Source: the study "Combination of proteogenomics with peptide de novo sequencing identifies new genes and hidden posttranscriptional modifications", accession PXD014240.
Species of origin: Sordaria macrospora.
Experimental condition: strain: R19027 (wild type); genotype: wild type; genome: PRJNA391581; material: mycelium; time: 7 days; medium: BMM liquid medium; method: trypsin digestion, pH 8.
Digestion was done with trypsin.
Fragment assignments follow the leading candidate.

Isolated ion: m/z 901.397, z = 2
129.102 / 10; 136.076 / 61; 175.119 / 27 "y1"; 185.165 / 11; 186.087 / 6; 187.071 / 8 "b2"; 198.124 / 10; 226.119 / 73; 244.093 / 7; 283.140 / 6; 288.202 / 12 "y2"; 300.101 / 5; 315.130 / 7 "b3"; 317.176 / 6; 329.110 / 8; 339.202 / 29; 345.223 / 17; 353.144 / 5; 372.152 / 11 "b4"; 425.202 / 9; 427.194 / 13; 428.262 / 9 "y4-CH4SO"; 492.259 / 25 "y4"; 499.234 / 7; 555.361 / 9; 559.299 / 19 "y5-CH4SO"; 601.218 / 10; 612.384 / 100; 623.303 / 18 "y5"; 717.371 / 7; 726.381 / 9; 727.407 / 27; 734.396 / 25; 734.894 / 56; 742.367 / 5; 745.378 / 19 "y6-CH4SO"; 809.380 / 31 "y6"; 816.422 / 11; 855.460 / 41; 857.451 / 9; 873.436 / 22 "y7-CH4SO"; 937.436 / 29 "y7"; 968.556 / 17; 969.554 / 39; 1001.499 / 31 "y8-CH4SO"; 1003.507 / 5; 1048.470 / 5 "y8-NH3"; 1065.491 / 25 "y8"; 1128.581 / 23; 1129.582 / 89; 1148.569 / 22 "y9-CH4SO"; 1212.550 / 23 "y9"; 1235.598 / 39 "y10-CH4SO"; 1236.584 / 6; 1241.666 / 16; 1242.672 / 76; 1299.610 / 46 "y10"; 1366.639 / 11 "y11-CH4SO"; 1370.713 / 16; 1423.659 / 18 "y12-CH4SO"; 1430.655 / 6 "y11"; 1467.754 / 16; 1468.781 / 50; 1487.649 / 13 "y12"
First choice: ADQGMSFQQWMGM[Oxidation]LR, probability 95%
Formula: C76H116N22O23S3
Calculated monoisotopic mass: 1800.7746 Da
Explained intensity: 34%
Bonds covered: 12 of 14
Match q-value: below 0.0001
From protein: Protein transport protein SEC24 (SMACR_03493, A0A8S8ZGI0)
Position in protein: 925-939
Species: Sordaria macrospora
Observed mass: 1800.779 Da
Order not fixed by the main ion series: A1-D2, G12-M13